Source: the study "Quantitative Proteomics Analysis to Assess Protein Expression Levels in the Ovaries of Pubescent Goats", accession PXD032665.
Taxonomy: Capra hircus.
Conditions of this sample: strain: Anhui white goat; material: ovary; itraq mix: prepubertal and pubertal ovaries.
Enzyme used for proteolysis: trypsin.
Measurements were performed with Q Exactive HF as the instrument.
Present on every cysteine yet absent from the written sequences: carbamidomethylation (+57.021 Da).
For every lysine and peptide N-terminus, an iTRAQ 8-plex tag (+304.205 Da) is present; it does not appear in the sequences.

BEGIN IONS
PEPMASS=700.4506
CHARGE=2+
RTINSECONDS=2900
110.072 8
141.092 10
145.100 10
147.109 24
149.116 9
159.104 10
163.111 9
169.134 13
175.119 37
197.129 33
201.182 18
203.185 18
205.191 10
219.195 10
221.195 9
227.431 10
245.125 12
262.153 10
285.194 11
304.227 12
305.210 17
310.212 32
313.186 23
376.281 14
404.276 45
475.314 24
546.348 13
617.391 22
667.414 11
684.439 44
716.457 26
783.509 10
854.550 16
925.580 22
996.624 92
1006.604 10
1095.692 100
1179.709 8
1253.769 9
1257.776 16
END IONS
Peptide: VAAAVPVIISR (near certain, 99%)
PTMs: only the fixed ones | Calculated monoisotopic mass: 1398.8865 Da | Error: +0.1 ppm | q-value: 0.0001 | Observed mass: 1398.887 Da | Order taken from the database: P6-I9
Annotation: {"169.134": "internal-VP-CO", "175.119": "y1", "197.129": "internal-VP", "245.125": "y2-NH3", "262.153": "y2", "285.194": "y5-H2O^2", "305.210": "cleaved tag", "310.212": "internal-PVI", "313.186": "internal-AAAV", "376.281": "a1", "404.276": "b1", "475.314": "b2", "546.348": "b3", "617.391": "b4", "667.414": "y6-NH3", "684.439": "y6", "716.457": "b5", "783.509": "y7", "854.550": "y8", "925.580": "y9", "996.624": "y10"}